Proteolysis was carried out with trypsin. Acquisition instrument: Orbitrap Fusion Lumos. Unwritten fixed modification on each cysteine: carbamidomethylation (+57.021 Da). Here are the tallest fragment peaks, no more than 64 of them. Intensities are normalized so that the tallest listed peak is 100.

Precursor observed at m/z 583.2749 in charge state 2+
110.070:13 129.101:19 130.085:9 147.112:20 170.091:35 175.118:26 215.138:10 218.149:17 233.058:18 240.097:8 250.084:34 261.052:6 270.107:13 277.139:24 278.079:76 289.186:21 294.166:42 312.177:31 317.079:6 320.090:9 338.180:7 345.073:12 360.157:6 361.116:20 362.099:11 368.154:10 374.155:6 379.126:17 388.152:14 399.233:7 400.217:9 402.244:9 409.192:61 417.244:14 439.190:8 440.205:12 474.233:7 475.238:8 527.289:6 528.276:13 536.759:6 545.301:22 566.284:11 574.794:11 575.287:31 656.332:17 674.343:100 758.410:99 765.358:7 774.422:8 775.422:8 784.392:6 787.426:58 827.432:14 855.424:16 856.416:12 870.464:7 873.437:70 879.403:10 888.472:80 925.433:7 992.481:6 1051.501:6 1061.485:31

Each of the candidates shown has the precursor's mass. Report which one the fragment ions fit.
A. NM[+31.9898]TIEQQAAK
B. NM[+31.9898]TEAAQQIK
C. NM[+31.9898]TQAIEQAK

A (NM[+31.9898]TIEQQAAK).

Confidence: strong, 90%
Peaks accounted for: 147.11 y1; 218.15 y2; 289.19 y3; 417.24 y4; 545.30 y5; 674.34 y6; 787.43 y7; 888.47 y8; 1051.50 y9; 278.08 b2; 379.13 b3; 129.10 y1-H2O; 130.09 y1-NH3; 399.23 y4-H2O; 400.22 y4-NH3; 528.28 y5-NH3; 656.33 y6-H2O; 870.46 y8-H2O; 261.05 b2-NH3; 361.12 b3-H2O; 362.10 b3-NH3; 250.08 a2; 215.14 internal-TI